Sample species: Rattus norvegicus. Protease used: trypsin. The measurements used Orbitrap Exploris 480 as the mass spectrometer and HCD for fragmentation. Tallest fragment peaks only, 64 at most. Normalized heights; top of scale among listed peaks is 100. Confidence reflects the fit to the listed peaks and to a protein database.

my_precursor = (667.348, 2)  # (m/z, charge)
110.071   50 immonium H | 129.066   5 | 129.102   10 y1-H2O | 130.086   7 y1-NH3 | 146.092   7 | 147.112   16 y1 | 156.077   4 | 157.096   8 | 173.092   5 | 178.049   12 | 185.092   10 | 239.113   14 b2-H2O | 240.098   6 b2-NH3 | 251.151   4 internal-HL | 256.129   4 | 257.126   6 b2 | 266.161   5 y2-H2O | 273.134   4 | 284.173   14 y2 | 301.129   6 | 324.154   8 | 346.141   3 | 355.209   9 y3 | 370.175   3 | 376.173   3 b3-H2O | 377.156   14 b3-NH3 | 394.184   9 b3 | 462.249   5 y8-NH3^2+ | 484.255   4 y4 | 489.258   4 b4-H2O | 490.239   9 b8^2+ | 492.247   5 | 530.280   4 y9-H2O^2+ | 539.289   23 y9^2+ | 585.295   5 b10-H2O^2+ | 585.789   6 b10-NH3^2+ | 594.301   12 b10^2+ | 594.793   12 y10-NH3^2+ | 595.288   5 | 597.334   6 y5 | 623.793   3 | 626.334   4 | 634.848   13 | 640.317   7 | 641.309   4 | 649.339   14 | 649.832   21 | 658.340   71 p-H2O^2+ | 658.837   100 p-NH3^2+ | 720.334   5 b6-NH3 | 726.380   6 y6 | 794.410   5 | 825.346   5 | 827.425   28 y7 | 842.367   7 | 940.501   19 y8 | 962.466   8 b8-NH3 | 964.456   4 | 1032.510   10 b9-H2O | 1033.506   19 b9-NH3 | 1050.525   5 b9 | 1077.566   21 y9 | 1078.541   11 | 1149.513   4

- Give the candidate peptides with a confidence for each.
  QQHLTELEAHK 99%

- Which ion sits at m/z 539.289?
  It is y9^2+ at m/z 539.289: the last 9 residues (HLTELEAHK), charge 2+.